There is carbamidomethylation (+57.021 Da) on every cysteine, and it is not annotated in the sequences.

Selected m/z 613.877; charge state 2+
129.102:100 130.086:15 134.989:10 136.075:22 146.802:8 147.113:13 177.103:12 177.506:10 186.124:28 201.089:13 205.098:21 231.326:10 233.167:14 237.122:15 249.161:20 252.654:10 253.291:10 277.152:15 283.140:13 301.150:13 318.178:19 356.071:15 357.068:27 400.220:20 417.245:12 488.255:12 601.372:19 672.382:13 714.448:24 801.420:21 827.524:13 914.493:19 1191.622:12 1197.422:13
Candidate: GKDVIIALVGNK (prob. 0.99)
Modified residues: none; Share of listed intensity explained: 47%; Bonds covered: 8 of 11; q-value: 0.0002; Precursor neutral mass: 1225.739 Da; Order not fixed by the main ion series: G1-K2, A7-L8, G10-N11
Peak labels: 147.113 y1, 318.178 y3, 417.245 y4, 601.372 y6, 714.448 y7, 827.524 y8, 186.124 b2, 301.150 b3, 400.220 b4, 129.102 y1-H2O, 130.086 y1-NH3, 283.140 b3-H2O

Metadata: Conditions of this sample: organism: Plasmodium falciparum. Proteins were proteolysed with trypsin. Fragmentation by HCD.